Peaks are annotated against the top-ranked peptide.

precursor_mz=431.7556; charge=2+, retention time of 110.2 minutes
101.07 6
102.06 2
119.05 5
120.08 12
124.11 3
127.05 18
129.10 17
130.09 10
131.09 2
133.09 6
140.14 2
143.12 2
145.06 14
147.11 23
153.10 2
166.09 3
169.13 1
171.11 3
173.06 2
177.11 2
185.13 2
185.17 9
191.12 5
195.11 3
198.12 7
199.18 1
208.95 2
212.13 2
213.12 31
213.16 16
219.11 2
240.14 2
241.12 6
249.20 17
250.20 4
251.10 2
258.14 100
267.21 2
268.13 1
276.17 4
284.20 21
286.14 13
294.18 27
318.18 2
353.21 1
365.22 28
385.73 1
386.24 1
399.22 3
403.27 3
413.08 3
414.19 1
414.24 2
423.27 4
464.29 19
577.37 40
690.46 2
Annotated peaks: 147.11 [y1] | 294.18 [y2] | 365.22 [y3] | 464.29 [y4] | 577.37 [y5] | 690.46 [y6] | 173.06 [b1] | 286.14 [b2] | 399.22 [b3] | 129.10 [y1-18] | 130.09 [y1-17] | 276.17 [y2-18] | 268.13 [b2-18] | 145.06 [a1] | 258.14 [a2] | 143.12 [internal VA-28] | 171.11 [internal VA] | 185.17 [internal LV-28] | 191.12 [internal AF-28] | 213.16 [internal LV] | 219.11 [internal AF] | 284.20 [internal LVA] | 318.18 [internal VAF] | 120.08 [imm F]
Candidate peptides:
#1 (+57.02)-DILVAFK: 80%
#2 D(+57.02)ILVAFK: 5%
The fragments leave the site open.
Source protein: Proactivator polypeptide-like 1 (PSAPL1, Q6NUJ1)
Position in protein: 418-424
Measured neutral mass: 861.497 Da

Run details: The analysed material came from Homo sapiens. Sample conditions: material: skin stratum corneum (tape strip); clinical group: actinic keratosis lesion. Digested with trypsin. Spectra from Q Exactive, fragmentation method HCD.